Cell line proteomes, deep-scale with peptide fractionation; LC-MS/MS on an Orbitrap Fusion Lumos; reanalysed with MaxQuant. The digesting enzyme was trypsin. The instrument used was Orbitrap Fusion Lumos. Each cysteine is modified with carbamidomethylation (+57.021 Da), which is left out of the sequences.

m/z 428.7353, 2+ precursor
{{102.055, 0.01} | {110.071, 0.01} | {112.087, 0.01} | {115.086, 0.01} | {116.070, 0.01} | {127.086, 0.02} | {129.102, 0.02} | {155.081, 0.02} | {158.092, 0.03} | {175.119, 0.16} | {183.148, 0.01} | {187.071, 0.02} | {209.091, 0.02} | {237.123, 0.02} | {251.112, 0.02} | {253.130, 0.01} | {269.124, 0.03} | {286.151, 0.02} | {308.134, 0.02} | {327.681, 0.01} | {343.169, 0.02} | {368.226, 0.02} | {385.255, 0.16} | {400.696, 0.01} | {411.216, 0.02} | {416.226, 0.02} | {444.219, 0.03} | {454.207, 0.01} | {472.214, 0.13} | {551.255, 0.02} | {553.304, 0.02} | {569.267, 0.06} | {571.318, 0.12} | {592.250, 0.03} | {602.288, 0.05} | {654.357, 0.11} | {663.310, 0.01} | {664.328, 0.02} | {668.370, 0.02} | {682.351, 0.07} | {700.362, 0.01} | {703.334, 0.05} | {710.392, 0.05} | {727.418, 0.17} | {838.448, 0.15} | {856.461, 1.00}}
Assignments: 856.461: p; 727.418: y6; 175.119: y1; 385.255: y3; 472.214: b4; 571.318: y5; 654.357: a6; 682.351: b6; 569.267: b5; 710.392: y6-NH3; 269.124: b2-NH3; 158.092: y1-NH3; 444.219: a4; 368.226: y3-NH3; 343.169: b3; 286.151: b2; 553.304: y5-H2O; 551.255: b5-H2O; 454.207: b4-H2O; 112.087: immonium R-NH3; 102.055: a1
Likeliest peptide: ERGEPIR (prob. 99%)
Mods: none; Monoisotopic mass: 855.4563 Da; Matched intensity: 79%